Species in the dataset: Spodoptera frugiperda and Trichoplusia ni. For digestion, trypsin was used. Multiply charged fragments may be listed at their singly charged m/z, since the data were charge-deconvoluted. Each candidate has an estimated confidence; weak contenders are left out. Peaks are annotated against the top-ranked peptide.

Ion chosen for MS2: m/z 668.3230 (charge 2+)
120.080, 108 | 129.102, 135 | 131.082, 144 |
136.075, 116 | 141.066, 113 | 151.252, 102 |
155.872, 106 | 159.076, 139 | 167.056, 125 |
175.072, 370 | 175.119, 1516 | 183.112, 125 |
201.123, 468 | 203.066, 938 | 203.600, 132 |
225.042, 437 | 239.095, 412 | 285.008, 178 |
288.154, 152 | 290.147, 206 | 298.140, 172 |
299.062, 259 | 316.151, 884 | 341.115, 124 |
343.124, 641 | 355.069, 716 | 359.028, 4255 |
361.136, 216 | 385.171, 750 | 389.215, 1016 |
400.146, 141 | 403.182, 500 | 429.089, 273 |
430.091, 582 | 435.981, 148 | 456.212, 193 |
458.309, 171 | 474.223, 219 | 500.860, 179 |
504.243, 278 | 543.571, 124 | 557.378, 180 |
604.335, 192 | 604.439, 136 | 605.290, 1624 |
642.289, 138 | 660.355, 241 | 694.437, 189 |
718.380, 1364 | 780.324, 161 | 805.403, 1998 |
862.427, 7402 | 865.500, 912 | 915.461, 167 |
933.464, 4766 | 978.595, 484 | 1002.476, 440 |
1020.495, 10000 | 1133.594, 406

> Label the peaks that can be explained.
131.082 → internal-SA-CO
141.066 → internal-SA-H2O
159.076 → internal-SA
175.072 → a2
175.119 → y1
183.112 → internal-IS-H2O
201.123 → internal-IS
203.066 → b2
288.154 → a3
290.147 → y2
298.140 → b3-H2O
316.151 → b3
385.171 → b4-H2O
389.215 → y3
403.182 → b4
456.212 → b5-H2O
474.223 → b5
504.243 → y4
605.290 → y5
718.380 → y6
805.403 → y7
862.427 → y8
915.461 → y9-H2O
933.464 → y9
1002.476 → y10-H2O
1020.495 → y10
1133.594 → y11

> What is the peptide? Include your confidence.
SDISAGSITDVDR
Chance of being right: 99%